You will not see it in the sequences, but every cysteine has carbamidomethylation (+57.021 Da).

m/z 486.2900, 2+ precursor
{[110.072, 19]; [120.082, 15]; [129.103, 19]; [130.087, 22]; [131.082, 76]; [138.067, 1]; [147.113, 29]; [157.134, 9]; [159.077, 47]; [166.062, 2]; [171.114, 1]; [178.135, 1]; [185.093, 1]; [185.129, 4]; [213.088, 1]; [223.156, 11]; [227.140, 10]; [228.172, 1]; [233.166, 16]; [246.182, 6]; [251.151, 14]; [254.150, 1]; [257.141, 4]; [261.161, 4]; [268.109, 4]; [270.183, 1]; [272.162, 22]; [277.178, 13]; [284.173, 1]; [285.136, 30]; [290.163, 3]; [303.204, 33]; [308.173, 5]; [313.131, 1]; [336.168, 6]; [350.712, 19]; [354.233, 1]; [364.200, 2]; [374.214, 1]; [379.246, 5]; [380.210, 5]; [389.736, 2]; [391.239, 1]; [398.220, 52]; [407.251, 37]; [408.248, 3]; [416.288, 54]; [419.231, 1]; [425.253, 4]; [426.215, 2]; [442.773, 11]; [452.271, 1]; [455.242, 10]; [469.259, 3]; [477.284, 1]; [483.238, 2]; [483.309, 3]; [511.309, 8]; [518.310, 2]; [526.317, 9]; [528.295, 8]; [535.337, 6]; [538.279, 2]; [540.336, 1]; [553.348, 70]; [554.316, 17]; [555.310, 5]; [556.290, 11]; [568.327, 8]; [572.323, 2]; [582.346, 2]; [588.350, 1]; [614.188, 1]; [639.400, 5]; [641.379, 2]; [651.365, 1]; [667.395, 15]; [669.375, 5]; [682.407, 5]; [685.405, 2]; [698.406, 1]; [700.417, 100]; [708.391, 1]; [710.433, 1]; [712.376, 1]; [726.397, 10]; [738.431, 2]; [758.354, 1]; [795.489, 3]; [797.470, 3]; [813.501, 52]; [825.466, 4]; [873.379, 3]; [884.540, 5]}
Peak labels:
| m/z | ion |
|---|---|
| 147.11 | y1 |
| 246.18 | y2 |
| 303.20 | y3 |
| 416.29 | y4 |
| 553.35 | y5 |
| 277.18 | y5(2+) |
| 700.42 | y6 |
| 350.71 | y6(2+) |
| 813.50 | y7 |
| 407.25 | y7(2+) |
| 884.54 | y8 |
| 442.77 | y8(2+) |
| 159.08 | b2 |
| 272.16 | b3 |
| 419.23 | b4 |
| 556.29 | b5 |
| 669.38 | b6 |
| 726.40 | b7 |
| 825.47 | b8 |
| 129.10 | y1-H2O |
| 130.09 | y1-NH3 |
| 228.17 | y2-H2O |
| 254.15 | b3-H2O |
| 538.28 | b5-H2O |
| 651.37 | b6-H2O |
| 708.39 | b7-H2O |
| 131.08 | a2 |
| 391.24 | a4 |
| 528.30 | a5 |
| 641.38 | a6 |
| 698.41 | a7 |
| 797.47 | a8 |
| 477.28 | precursor-H2O(2+) |
| 157.13 | internal-AL-CO |
| 171.11 | internal-IG |
| 185.13 | internal-AL |
| 223.16 | internal-HI-CO |
| 233.17 | internal-LF-CO |
| 251.15 | internal-HI |
| 257.14 | internal-FH-CO |
| 261.16 | internal-LF |
| 270.18 | internal-IGV |
| 285.14 | internal-FH |
| 308.17 | internal-HIG |
| 398.22 | internal-LFH |
| 455.24 | internal-FHIG |
| 469.26 | internal-ALFH |
| 511.31 | internal-LFHI |
| 110.07 | immonium H |
| 120.08 | immonium F |
Candidate: SALFHIGVK
Reliability: secure
Alternatives: none
Theoretical neutral mass: 970.5600 Da; Bonds covered: 8 of 8; Protein match: Inositol polyphosphate 5-phosphatase OCRL (OCRL, Q01968); Location: 528-536

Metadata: The sample analysed here came from Homo sapiens. Fragmented by HCD.